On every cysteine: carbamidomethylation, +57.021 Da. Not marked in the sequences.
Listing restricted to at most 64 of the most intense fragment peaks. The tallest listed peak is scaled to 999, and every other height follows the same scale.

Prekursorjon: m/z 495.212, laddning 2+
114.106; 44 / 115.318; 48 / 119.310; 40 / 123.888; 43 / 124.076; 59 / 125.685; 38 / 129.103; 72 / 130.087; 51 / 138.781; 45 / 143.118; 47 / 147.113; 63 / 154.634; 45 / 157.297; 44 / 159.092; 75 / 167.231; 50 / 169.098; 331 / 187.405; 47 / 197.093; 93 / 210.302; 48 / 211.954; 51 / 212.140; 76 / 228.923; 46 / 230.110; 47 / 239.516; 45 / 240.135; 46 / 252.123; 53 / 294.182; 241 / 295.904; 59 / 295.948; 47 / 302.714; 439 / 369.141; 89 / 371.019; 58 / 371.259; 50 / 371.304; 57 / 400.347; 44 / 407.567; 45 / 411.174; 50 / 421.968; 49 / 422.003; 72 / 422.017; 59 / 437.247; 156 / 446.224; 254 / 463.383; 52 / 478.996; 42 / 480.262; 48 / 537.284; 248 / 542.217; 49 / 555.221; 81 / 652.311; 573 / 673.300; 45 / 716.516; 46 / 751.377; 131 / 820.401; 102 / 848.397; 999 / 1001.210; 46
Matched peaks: 147.11 = y1 | 294.18 = y2 | 480.26 = y3 | 537.28 = y4 | 652.31 = y5 | 751.38 = y6 | 129.10 = y1-H2O | 130.09 = y1-NH3 | 820.40 = y7-H3PO4 | 240.14 = b3-H3PO4 | 446.22 = p-H3PO4^2 | 159.09 = imm(W)
Proposed sequence: AS[+79.9663]VDGWFK (0.99)
Modifications: phosphorylation on S2; Elemental formula: C43H61N10O15P; Calculated monoisotopic mass: 988.4055 Da; Intensity explained: 32%; Backbone bonds with an ion: 6 of 7; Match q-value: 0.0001

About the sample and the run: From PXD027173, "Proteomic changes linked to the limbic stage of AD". Source organism: Homo sapiens. The sample: material: brain tissue, perirhinal cortex; clinical group: Alzheimer's disease (Braak stage III-IV); extract: Fe(III)-IMAC phosphopeptide enrichment. The peptides come from proteins digested with trypsin. Precursors were fragmented using HCD; instrument: Q Exactive HF.